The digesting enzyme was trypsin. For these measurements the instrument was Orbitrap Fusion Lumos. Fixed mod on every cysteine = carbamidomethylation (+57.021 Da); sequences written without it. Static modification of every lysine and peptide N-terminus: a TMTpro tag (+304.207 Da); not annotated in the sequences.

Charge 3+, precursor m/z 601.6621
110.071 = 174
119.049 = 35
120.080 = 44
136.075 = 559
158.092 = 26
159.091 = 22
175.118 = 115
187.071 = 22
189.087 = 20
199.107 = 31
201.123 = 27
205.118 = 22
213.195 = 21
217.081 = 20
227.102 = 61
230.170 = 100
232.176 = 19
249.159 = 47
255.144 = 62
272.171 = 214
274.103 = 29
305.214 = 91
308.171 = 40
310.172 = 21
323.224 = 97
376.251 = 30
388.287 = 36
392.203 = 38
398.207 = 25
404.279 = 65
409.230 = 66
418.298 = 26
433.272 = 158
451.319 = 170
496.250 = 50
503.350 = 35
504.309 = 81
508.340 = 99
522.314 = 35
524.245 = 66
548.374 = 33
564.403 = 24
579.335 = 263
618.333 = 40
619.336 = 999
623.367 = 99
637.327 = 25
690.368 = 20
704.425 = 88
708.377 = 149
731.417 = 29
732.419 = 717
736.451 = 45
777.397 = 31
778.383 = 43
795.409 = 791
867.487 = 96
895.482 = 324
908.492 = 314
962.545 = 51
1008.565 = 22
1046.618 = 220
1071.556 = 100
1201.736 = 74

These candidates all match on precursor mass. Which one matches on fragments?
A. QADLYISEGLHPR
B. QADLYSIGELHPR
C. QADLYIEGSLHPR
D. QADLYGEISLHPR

A

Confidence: almost certain, 99%
Ions assigned: Imm-H at 110.071 | Imm-Y at 136.075 | y1-17 at 158.092 | y1 at 175.118 | AD internal at 187.071 | SE-28 internal at 189.087 | IS internal at 201.123 | y3^2 at 205.118 | SE internal at 217.081 | y2-17 at 255.144 | y2 at 272.171 | SEG internal at 274.103 | whole tag at 305.214 | GLH internal at 308.171 | y3-17 at 392.203 | y7^2 at 398.207 | y3 at 409.230 | b1 at 433.272 | b2 at 504.309 | y4 at 522.314 | y5 at 579.335 | b3 at 619.336 | y6-18 at 690.368 | a4 at 704.425 | y6 at 708.377 | b4 at 732.419 | y7-18 at 777.397 | y7-17 at 778.383 | y7 at 795.409 | a5 at 867.487 | b5 at 895.482 | y8 at 908.492 | b6 at 1008.565 | y9 at 1071.556